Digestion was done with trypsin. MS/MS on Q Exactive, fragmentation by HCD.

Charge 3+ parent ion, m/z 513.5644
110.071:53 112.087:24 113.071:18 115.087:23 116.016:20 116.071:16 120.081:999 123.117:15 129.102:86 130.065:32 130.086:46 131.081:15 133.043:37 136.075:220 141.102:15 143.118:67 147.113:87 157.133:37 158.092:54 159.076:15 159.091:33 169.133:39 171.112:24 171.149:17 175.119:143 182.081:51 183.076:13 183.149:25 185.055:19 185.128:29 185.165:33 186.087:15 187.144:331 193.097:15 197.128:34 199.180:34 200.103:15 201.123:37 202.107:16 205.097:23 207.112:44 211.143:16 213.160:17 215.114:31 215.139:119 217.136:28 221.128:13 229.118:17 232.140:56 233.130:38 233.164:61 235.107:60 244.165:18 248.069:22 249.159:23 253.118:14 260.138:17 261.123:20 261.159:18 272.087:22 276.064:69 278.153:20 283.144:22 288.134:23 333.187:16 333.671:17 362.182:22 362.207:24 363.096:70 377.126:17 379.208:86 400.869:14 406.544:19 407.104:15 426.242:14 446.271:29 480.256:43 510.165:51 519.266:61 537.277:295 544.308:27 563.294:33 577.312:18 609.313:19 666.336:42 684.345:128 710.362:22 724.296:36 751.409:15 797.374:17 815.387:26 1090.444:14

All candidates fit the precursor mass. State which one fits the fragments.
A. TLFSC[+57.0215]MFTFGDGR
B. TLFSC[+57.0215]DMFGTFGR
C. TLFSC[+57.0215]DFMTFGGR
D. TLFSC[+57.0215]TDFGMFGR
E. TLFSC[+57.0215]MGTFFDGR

TLFSC[+57.0215]DMFGTFGR, listed as B.

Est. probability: 0.99
What each peak is:
imm(R-NH3)	112.087
imm(F)	120.081
int GT-CO	131.081
imm(C(cam))	133.043
y1-NH3	158.092
int GT	159.076
y1	175.119
a2	187.144
b2-H2O	197.128
int FG	205.097
int FS-CO	207.112
y2-NH3	215.114
b2	215.139
y2	232.140
int LF-CO	233.164
int FS	235.107
int SC[+57.0215]	248.069
y5-H2O++	260.138
int LF	261.159
int C[+57.0215]D	276.064
y6-H2O++	333.671
y3-NH3	362.182
b3	362.207
int SC[+57.0215]D	363.096
y3	379.208
int C[+57.0215]DM	407.104
y4	480.256
int FSC[+57.0215]D	510.165
y5-H2O	519.266
y5	537.277
y6-H2O	666.336
y6	684.345
b6	724.296
y7-H2O	797.374
y7	815.387
y9	1090.444